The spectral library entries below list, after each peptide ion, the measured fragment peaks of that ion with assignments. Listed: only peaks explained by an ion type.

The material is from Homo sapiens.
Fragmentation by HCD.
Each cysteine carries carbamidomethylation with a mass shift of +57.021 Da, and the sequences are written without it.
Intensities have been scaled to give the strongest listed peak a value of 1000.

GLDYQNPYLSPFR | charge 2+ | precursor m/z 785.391
101.0717 / 81 = immonium Q; 120.0814 / 225 = immonium F; 136.0762 / 312 = immonium Y; 143.1185 / 346 = a2; 171.1135 / 361 = b2; 173.1292 / 55 = internal-LS-CO;
175.1198 / 171 = y1; 183.1134 / 69 = internal-LS-H2O; 201.1241 / 117 = internal-LS; 243.1095 / 61 = internal-QN; 251.1034 / 207 = internal-DY-CO; 258.1455 / 39 = a3;
261.1241 / 40 = internal-PY; 279.0982 / 71 = internal-DY; 286.1406 / 318 = b3; 292.1305 / 125 = internal-YQ; 402.2152 / 55 = y3-NH3; 407.1569 / 42 = internal-DYQ;
419.2423 / 264 = y3; 421.2080 / 89 = a4; 449.2009 / 50 = b4; 506.2742 / 463 = y4; 619.3591 / 126 = y5; 674.2758 / 42 = b6-NH3;
782.4222 / 59 = y6; 879.4749 / 1000 = y7; 993.5181 / 465 = y8; 1121.5771 / 161 = y9; 1284.6327 / 45 = y10
Conf.: firm, 99%

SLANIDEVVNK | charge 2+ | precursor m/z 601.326
102.0552 / 138 = immonium E; 129.1022 / 284 = y1-H2O; 130.0861 / 134 = y1-NH3; 147.1128 / 262 = y1; 173.1283 / 1000 = a2; 186.0875 / 135 = internal-AN;
201.1233 / 547 = b2; 217.0815 / 34 = internal-DE-CO; 229.1187 / 30 = internal-ID; 244.1293 / 38 = y2-NH3; 245.0769 / 32 = internal-DE; 254.1496 / 37 = b3-H2O;
261.1552 / 201 = y2; 272.1608 / 94 = b3; 344.1450 / 102 = internal-DEV; 358.1623 / 27 = internal-IDE; 360.2236 / 167 = y3; 386.2032 / 47 = b4;
443.2105 / 27 = internal-DEVV; 459.2909 / 116 = y4; 588.3297 / 100 = y5; 703.3615 / 358 = y6; 816.4388 / 137 = y7; 930.4846 / 197 = y8;
1001.5226 / 328 = y9
Conf.: firm, 99%

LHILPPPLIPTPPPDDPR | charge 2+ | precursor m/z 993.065
110.0717 / 69 = immonium H; 158.0925 / 11 = y1-NH3; 175.1190 / 73 = y1; 195.1131 / 12 = internal-PP; 211.1441 / 15 = internal-LP; 223.1554 / 40 = a2;
233.1396 / 11 = b2-H2O; 251.1503 / 511 = b2; 254.1609 / 19 = y2-H2O; 255.1447 / 15 = y2-NH3; 272.1718 / 781 = y2; 346.2239 / 73 = b3-H2O;
364.2343 / 1000 = b3; 387.1981 / 14 = y3; 405.2493 / 31 = internal-LPPP; 421.2821 / 17 = internal-ILPP; 449.3235 / 91 = a4; 459.3098 / 11 = b4-H2O;
461.2865 / 21 = internal-HILP; 477.3187 / 399 = b4; 518.3343 / 107 = internal-PPPLI; 522.2184 / 23 = internal-PPPDD; 546.3767 / 13 = a5; 574.3716 / 47 = b5;
706.3843 / 10 = y13^2; 754.9092 / 142 = y14^2; 793.3839 / 59 = y7; 811.4562 / 12 = y15^2; 811.9555 / 13 = y15^2+i; 881.5615 / 20 = b8;
1192.7472 / 14 = b11; 1314.7042 / 21 = y12; 1411.7610 / 39 = y13; 1508.8123 / 269 = y14; 1621.9012 / 20 = y15; 1713.9620 / 37 = b16;
1734.9819 / 10 = y16
Conf.: firm, 99%

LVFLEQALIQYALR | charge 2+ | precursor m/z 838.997
120.0825 / 370 = immonium F; 175.1216 / 76 = y1; 185.1662 / 361 = a2; 200.1037 / 74 = internal-QA; 213.1616 / 573 = b2; 233.1665 / 319 = internal-FL-CO;
247.1453 / 77 = internal-VF; 261.1620 / 394 = internal-FL; 288.2060 / 100 = y2; 360.2311 / 625 = b3; 522.3080 / 189 = y4; 650.3671 / 640 = y5;
763.4474 / 750 = y6; 876.5350 / 726 = y7; 947.5795 / 859 = y8; 1075.6364 / 849 = y9; 1204.6715 / 1000 = y10; 1317.7626 / 476 = y11;
1464.8264 / 347 = y12
Conf.: firm, 99%

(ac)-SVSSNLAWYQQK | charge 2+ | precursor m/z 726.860
101.0714 / 87 = immonium Q; 129.1024 / 102 = y1-H2O; 130.0864 / 55 = y1-NH3; 136.0757 / 78 = immonium Y; 147.1128 / 96 = y1; 159.0917 / 42 = immonium W;
174.0874 / 24 = internal-SN-CO; 201.1234 / 1000 = a2; 202.0822 / 136 = internal-SN; 229.1183 / 266 = b2; 257.1243 / 35 = internal-QQ; 257.1608 / 60 = y2-H2O;
258.1241 / 50 = internal-AW; 258.1448 / 87 = y2-NH3; 271.1036 / 89 = internal-SSN-H2O; 275.1713 / 122 = y2; 289.1142 / 111 = internal-SSN; 292.1290 / 45 = internal-YQ;
298.1395 / 56 = b3-H2O; 315.1663 / 28 = internal-SNL; 316.1499 / 77 = b3; 385.1717 / 27 = b4-H2O; 385.2190 / 100 = y3-H2O; 386.2025 / 128 = y3-NH3;
402.1986 / 22 = internal-SSNL; 403.2299 / 120 = y3; 420.1871 / 28 = internal-YQQ; 478.2090 / 22 = internal-WYQ; 499.2152 / 71 = b5-H2O; 517.2256 / 86 = b5;
549.2641 / 28 = y4-NH3; 566.2938 / 333 = y4; 684.3186 / 28 = b7-NH3; 735.3464 / 33 = y5-NH3; 752.3730 / 323 = y5; 806.3837 / 33 = y6-NH3;
823.4102 / 407 = y6; 936.4947 / 150 = y7; 1120.5454 / 23 = y9-NH3; 1137.5706 / 78 = y9; 1207.5780 / 68 = y10-NH3; 1224.6016 / 180 = y10
Conf.: good, 95%